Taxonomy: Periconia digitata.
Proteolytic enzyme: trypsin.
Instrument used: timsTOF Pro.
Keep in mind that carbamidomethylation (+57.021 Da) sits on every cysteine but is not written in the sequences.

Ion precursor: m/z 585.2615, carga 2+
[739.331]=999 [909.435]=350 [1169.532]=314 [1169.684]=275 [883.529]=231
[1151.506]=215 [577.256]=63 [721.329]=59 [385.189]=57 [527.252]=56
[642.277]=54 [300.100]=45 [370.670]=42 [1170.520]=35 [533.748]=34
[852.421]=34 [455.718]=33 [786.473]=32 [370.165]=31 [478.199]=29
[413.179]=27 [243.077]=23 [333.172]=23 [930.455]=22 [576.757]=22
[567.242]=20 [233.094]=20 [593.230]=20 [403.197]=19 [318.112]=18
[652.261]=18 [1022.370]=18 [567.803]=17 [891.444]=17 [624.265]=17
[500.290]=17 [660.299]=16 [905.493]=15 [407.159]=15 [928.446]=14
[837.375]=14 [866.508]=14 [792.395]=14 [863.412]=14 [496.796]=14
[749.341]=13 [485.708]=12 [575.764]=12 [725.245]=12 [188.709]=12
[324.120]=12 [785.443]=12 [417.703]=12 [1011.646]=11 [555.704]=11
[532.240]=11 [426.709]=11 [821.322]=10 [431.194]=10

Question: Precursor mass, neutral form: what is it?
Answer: (m/z − 1.00728) × 2 = 1168.508 Da.

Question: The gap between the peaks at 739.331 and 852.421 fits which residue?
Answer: The step is 113.090; leucine or isoleucine (L/I) has residue mass 113.084 and matches it.

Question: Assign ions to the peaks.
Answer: y3+ +ADK = 333.172 | y5+ +GH = 527.252 | y6+ +D = 642.277 | y7+ +P = 739.331 | y7++ = 370.165 | y8+ +L = 852.421 | y8++ = 426.709 | y9+ +G = 909.435 | b3+ +EMG = 318.112 | b4+ +L = 431.194 | y6-H2O+ = 624.265 | y7-H2O+ = 721.329 | y8-H2O++ = 417.703 | y9-H2O+ = 891.444 | b2-H2O+ = 243.077 | b3-H2O+ = 300.100 | b4-H2O+ = 413.179 | a2+ = 233.094 | a4+ = 403.197 | precursor-NH3++ = 576.757 | internal PDGHA = 478.199 | internal PDGHAD = 593.230

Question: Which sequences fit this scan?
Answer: EMGLPDGHADK
P(correct): 0.99